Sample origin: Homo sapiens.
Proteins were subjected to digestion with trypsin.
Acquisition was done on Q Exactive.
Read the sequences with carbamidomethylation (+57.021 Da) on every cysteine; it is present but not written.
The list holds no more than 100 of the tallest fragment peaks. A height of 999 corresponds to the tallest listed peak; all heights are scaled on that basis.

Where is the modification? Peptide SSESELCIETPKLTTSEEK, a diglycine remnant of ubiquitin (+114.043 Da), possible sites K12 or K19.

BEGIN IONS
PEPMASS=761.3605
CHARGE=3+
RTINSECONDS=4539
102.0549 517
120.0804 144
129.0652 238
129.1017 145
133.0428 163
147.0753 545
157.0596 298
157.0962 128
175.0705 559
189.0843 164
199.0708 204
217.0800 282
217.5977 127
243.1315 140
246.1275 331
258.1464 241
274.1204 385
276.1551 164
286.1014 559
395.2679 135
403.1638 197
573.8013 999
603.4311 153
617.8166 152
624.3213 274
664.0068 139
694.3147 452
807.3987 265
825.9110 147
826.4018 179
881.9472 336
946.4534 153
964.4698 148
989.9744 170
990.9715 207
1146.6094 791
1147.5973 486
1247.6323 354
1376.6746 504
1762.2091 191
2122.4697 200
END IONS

Ion evidence (y2 at 276.1551, y6 at 694.3147 and y7 at 807.3987) fits K12, not K19. The modification is placed on K12, which gives SSESELCIETPK[+114.0429]LTTSEEK.

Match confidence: 99%
Ions assigned: 276.1551 [y2 +EK]; 694.3147 [y6]; 807.3987 [y7 +L]; 1146.6094 [y9 +PK[+114.0429]]; 573.8013 [y9++]; 1247.6323 [y10 +T]; 624.3213 [y10++]; 1376.6746 [y11 +E]; 881.9472 [y14++ +LCI]; 946.4534 [y15++ +E]; 989.9744 [y16++ +S]; 175.0705 [b2 +SS]; 129.1017 [y1-H2O]; 258.1464 [y2-H2O]; 157.0596 [b2-H2O]; 286.1014 [b3-H2O]; 147.0753 [a2]; 189.0843 [int. TS]; 199.0708 [int. SE-H2O]; 217.0800 [int. SE]; 243.1315 [int. EL]; 274.1204 [int. LC]; 102.0549 [Imm-E]; 133.0428 [Imm-C(cam)]